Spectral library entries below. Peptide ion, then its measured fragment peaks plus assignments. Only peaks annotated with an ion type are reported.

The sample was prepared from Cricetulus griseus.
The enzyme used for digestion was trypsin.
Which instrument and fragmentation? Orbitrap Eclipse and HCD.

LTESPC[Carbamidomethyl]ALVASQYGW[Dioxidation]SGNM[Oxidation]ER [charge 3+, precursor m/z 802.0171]
175.119 (512) y1
187.143 (249) a2
215.139 (361) b2
484.175 (450) y8-NH3²⁺
574.228 (226) y9²⁺
622.258 (409) y5
709.293 (368) y6
759.340 (357) b7
872.416 (513) b8
920.382 (354) y8-CH4SO
927.357 (213) y7
971.478 (221) b9
984.381 (1000) y8
1042.530 (199) b10
1083.453 (421) y9-CH4SO
1147.440 (753) y9
1362.521 (279) y11
Conf.: 90%

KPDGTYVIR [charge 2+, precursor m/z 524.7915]
136.075 (264) Y immonium
158.092 (97) y1-NH3
175.118 (302) y1
185.092 (48) internal-PD-CO
209.128 (53) b2-NH3
213.087 (65) internal-PD
226.154 (131) b2
288.201 (43) y2
341.183 (48) b3
460.743 (333) y8²⁺
515.783 (247) prec-H2O²⁺
516.281 (384) prec-NH3²⁺
708.403 (360) y6
823.428 (382) y7
920.480 (1000) y8
Conf.: 98%

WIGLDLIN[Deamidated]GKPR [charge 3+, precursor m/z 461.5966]
159.091 (458) W immonium
171.113 (159) internal-IG
175.118 (53) y1
201.122 (105) internal-LD-CO
229.118 (120) internal-LD
229.148 (74) y4²⁺
255.148 (335) y2-NH3
272.174 (998) y2
286.140 (361) internal-GLD
286.661 (48) y5²⁺
300.170 (67) b2
343.203 (81) y6²⁺
357.187 (28) b3
399.222 (190) internal-IGLD
399.743 (135) y7²⁺
455.924 (102) prec-NH3³⁺
457.288 (443) y4
513.801 (105) y9²⁺
533.306 (40) y10-H2O²⁺
542.310 (426) y10²⁺
555.293 (42) y5-NH3
572.313 (1000) y5
598.849 (115) y11²⁺
685.395 (469) y6
798.478 (188) y7
913.509 (284) y8
Conf.: 99%